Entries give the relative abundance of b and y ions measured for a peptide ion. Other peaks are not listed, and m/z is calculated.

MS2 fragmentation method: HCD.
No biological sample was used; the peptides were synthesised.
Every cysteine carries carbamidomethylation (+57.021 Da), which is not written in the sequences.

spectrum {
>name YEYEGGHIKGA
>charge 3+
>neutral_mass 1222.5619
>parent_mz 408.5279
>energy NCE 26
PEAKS
768.400  40 (y8)
639.357  65 (y7)
582.336  7 (y6)
539.254  2 (b9^2+)
530.757  25 (y10^2+)
525.314  10 (y5)
466.235  100 (y9^2+)
456.177  2 (b3)
388.255  14 (y4)
384.704  20 (y8^2+)
320.182  26 (y7^2+)
293.113  58 (b2)
291.672  4 (y6^2+)
275.171  23 (y3)
263.161  8 (y5^2+)
147.076  13 (y2)
}

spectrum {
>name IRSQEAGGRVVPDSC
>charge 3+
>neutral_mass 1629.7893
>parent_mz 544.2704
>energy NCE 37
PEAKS
1054.575  1 (b10)
946.441  1 (y9)
799.406  2 (b8)
742.384  2 (b7)
726.881  12 (b14^2+)
685.363  3 (b6)
683.365  100 (b13^2+)
625.852  3 (b12^2+)
614.326  9 (b5)
577.325  41 (b11^2+)
527.791  26 (b10^2+)
485.283  5 (b4)
478.257  47 (b9^2+)
478.160  9 (y4)
400.206  1 (b8^2+)
381.107  2 (y3)
357.224  1 (b3)
307.666  1 (b5^2+)
270.192  4 (b2)
266.081  23 (y2)
179.048  65 (y1)
}

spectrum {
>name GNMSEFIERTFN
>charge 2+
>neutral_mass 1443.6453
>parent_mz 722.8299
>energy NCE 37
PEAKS
1142.548  55 (y9)
1064.483  6 (b9)
1055.516  35 (y8)
926.473  84 (y7)
779.405  58 (y6)
666.321  69 (y5)
537.278  36 (y4)
390.206  4 (y6^2+)
390.144  7 (b4)
303.112  14 (b3)
280.129  4 (y2)
172.072  100 (b2)
133.061  29 (y1)
}

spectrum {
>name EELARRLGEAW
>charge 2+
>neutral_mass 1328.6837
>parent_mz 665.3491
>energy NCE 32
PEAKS
1054.564  20 (b9)
887.485  2 (y7)
868.500  3 (b7)
755.416  7 (b6)
731.383  18 (y6)
600.828  76 (y10^2+)
599.315  8 (b5)
575.282  4 (y5)
563.304  55 (b10^2+)
536.307  100 (y9^2+)
527.786  86 (b9^2+)
479.764  7 (y8^2+)
463.264  10 (b8^2+)
462.198  3 (y4)
444.246  3 (y7^2+)
443.214  1 (b4)
434.754  4 (b7^2+)
378.212  16 (b6^2+)
372.177  6 (b3)
300.161  3 (b5^2+)
276.134  45 (y2)
259.092  40 (b2)
205.097  77 (y1)
}

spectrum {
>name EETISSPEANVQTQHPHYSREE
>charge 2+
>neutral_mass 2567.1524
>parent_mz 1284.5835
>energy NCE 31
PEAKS
1921.879  1 (y16)
1651.756  3 (b15)
1624.746  1 (y13)
1510.703  1 (y12)
1411.635  4 (y11)
1285.591  100 (b12)
1283.576  4 (y10)
1220.062  1 (y21^2+)
1182.529  4 (y9)
1157.532  1 (b11)
1155.541  3 (y20^2+)
1146.536  1 (b20^2+)
1054.470  11 (y8)
1048.475  6 (y18^2+)
1004.959  5 (y17^2+)
961.443  16 (y16^2+)
917.411  47 (y7)
848.395  3 (y14^2+)
820.358  3 (y6)
683.299  6 (y5)
520.236  7 (y4)
473.224  1 (b4)
360.140  4 (b3)
}

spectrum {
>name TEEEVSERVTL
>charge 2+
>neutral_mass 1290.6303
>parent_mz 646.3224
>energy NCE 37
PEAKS
1190.590  6 (y10)
1061.547  79 (y9)
1059.495  3 (b9)
960.427  11 (b8)
932.505  53 (y8)
803.462  65 (y7)
704.394  100 (y6)
617.362  13 (y5)
489.183  11 (b4)
488.319  15 (y4)
360.140  22 (b3)
233.150  8 (y2)
231.098  83 (b2)
132.102  5 (y1)
}

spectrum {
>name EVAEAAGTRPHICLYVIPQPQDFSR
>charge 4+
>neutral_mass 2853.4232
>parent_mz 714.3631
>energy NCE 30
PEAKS
1232.638  5 (b12)
974.469  30 (y8)
940.988  5 (b17^2+)
885.442  17 (b9)
884.446  37 (b16^2+)
877.416  5 (y7)
834.912  47 (b15^2+)
753.380  43 (b14^2+)
749.358  100 (y6)
696.838  26 (b13^2+)
652.305  11 (y5)
616.823  4 (b12^2+)
593.814  3 (y10^2+)
571.272  5 (b6)
560.281  7 (b11^2+)
524.246  9 (y4)
500.235  2 (b5)
487.738  11 (y8^2+)
443.225  2 (b9^2+)
409.219  14 (y3)
375.182  24 (y6^2+)
300.155  4 (b3)
262.151  3 (y2)
229.118  9 (b2)
175.119  14 (y1)
}

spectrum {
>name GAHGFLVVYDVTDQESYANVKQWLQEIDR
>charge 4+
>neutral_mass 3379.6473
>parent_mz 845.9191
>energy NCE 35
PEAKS
1749.892  3 (y14)
1662.860  4 (y13)
1499.797  11 (y12)
1428.759  12 (y11)
1314.716  10 (y10)
1215.648  38 (y9)
1161.572  2 (y19^2+)
1158.594  5 (b11)
1112.037  9 (y18^2+)
1087.553  40 (y8)
1061.514  10 (y17^2+)
1059.526  31 (b10)
1004.000  3 (y16^2+)
959.495  44 (y7)
944.499  9 (b9)
939.971  7 (y15^2+)
875.450  13 (y14^2+)
831.934  4 (y13^2+)
781.436  60 (b8)
773.415  31 (y6)
750.402  6 (y12^2+)
714.883  5 (y11^2+)
682.367  100 (b7)
660.331  29 (y5)
657.862  2 (y10^2+)
630.325  2 (b12^2+)
608.328  9 (y9^2+)
583.299  52 (b6)
532.273  17 (y4)
530.267  2 (b10^2+)
472.753  1 (b9^2+)
470.215  30 (b5)
403.230  13 (y3)
391.221  4 (b8^2+)
341.687  3 (b7^2+)
323.146  16 (b4)
290.146  10 (y2)
266.125  14 (b3)
175.119  41 (y1)
129.066  3 (b2)
}

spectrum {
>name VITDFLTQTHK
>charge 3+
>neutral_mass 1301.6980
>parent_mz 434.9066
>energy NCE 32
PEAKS
989.505  25 (y8)
874.478  45 (y7)
727.410  55 (y6)
614.326  100 (y5)
602.322  8 (y10^2+)
576.303  6 (b5)
545.780  44 (y9^2+)
513.278  26 (y4)
495.256  20 (y8^2+)
437.743  40 (y7^2+)
429.234  25 (b4)
385.219  35 (y3)
307.666  7 (y5^2+)
284.172  34 (y2)
213.160  34 (b2)
147.113  63 (y1)
}

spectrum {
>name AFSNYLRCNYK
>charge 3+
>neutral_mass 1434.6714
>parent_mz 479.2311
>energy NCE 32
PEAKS
1217.573  1 (y9)
1130.541  3 (y8)
1016.498  13 (y7)
853.435  12 (y6)
740.351  8 (y5)
682.824  22 (y10^2+)
609.290  100 (y9^2+)
584.250  4 (y4)
565.774  15 (y8^2+)
508.753  11 (y7^2+)
427.221  3 (y6^2+)
424.219  1 (y3)
370.679  1 (y5^2+)
310.176  9 (y2)
219.113  10 (b2)
147.113  16 (y1)
}